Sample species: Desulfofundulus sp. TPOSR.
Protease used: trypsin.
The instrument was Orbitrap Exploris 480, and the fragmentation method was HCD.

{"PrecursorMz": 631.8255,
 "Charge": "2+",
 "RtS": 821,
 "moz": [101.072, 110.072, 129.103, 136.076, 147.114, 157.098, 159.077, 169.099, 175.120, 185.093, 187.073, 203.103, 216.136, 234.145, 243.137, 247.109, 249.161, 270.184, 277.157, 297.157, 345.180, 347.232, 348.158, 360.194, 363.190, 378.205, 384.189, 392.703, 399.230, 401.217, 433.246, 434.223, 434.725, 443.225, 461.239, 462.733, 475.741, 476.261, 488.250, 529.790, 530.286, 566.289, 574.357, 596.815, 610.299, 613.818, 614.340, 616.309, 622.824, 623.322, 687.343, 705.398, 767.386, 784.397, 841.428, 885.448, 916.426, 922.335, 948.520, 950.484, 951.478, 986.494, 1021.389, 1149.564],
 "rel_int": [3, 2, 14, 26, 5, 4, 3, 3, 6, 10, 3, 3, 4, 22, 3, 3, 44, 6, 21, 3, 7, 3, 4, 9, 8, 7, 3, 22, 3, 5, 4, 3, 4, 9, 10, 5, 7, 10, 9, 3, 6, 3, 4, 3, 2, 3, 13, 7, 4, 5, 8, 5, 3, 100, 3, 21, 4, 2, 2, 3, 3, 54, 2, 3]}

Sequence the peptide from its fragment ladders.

The precursor is at m/z 631.8255, its charge is 2+, and its neutral mass is 1261.636 Da.

y series, read from the C-terminus, beginning at water plus a proton (19.018):
y1 175.120: +156.102 = R
y3 401.217: +226.097 = a gap consistent with E + P
y4 488.250: +87.033 = S
y5 616.309: +128.059 = Q
y6 687.343: +71.034 = A
y7 784.397: +97.054 = P
y8 885.448: +101.051 = T
y9 986.494: +101.046 = T
y10 1149.564: +163.070 = Y
Delta (MH+ - last y): 113.08 = L/I

The b series is read from the N-terminus and starts from a proton (1.007):
b2 277.157: +276.150 = a gap consistent with L/I + Y
b3 378.205: +101.048 = T

So far the sequence reads LYTTPAQS<gap 226.097>R, with masses in place of the unread parts. Leu and Ile weigh the same, so both are written L.

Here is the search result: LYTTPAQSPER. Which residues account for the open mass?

226.097 Da is PE, whose residues add up to 226.095.
Its calculated mass is 1261.630 Da, and the precursor gives 1261.636.

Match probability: 0.99
Identified fragments:
| m/z | ion |
|---|---|
| 101.072 | immonium Q |
| 136.076 | immonium Y |
| 157.098 | SP-CO internal |
| 169.099 | PA internal |
| 175.120 | y1 |
| 185.093 | SP internal |
| 203.103 | TT internal |
| 249.161 | a2 |
| 277.157 | b2 |
| 297.157 | PAQ internal |
| 360.194 | b3-H2O |
| 378.205 | b3 |
| 384.189 | y3-NH3 |
| 392.703 | y7++ |
| 401.217 | y3 |
| 434.223 | y8-H2O++ |
| 443.225 | y8++ |
| 461.239 | b4-H2O |
| 488.250 | y4 |
| 616.309 | y5 |
| 622.824 | precursor-H2O++ |
| 623.322 | precursor-H2O++ M+1 |
| 687.343 | y6 |
| 784.397 | y7 |
| 885.448 | y8 |
| 986.494 | y9 |
| 1149.564 | y10 |